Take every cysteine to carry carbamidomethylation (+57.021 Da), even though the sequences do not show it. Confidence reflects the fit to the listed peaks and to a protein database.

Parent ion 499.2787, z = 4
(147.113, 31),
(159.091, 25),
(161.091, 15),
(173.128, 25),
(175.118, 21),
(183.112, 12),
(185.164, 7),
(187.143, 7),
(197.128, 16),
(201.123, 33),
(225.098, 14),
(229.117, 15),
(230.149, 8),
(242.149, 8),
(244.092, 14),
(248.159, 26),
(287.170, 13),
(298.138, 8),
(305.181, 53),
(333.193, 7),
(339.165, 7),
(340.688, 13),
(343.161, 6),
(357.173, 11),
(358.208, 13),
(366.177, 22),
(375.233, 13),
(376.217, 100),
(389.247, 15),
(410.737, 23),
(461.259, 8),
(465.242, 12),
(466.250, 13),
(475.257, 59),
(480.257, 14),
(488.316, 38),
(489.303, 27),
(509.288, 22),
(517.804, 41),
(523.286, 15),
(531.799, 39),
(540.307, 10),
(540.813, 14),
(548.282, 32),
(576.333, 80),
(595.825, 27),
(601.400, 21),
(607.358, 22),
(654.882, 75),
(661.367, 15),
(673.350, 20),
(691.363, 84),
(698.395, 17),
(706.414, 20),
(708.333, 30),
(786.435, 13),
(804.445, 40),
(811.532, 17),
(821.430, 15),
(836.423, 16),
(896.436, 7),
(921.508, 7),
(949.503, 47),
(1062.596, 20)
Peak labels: {"y1 +K": 147.113, "y2 +T": 248.159, "y3 +G": 305.181, "y4 +A": 376.217, "y5 +L": 489.303, "y6 +S": 576.333, "y7 +D": 691.363, "y8 +L": 804.445, "b5": 607.358, "b6 +V": 706.414, "b7²⁺ +N": 410.737, "b8 +E": 949.503, "b8²⁺": 475.257, "b9 +L": 1062.596, "b9²⁺": 531.799, "b10²⁺ +Q": 595.825, "y2-H2O": 230.149, "y3-H2O": 287.170, "y4-H2O": 358.208, "y7-H2O": 673.350, "y8-H2O": 786.435, "b8-H2O²⁺": 466.250, "b9-NH3²⁺": 523.286, "a8": 921.508, "internal SL-CO": 173.128, "internal SL-H2O": 183.112, "internal SL": 201.123, "internal DL": 229.117, "internal LQ": 242.149, "internal NE": 244.092, "internal NEL-H2O": 339.165, "internal VNE": 343.161, "internal NEL": 357.173, "internal DLH": 366.177, "internal DLHV": 465.242}
First choice: LKDLHVNELQLDSLAGTK - 99%
PTMs: none | Formula: C87H148N24O29 | Explained intensity: 64% | Cleavages seen: 13 of 17 | Source protein: FAS1 domain-containing protein (MEDL_61382, A0A8S3V683) | Protein's organism: Mytilus edulis

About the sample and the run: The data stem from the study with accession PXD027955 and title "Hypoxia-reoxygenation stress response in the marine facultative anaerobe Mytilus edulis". The sample originates from Mytilus edulis. Sample details: material: digestive gland mitochondria; extract: phosphoprotein enrichment; treatment: normoxic control. Proteolytic enzyme: trypsin. These spectra were measured on Q Exactive.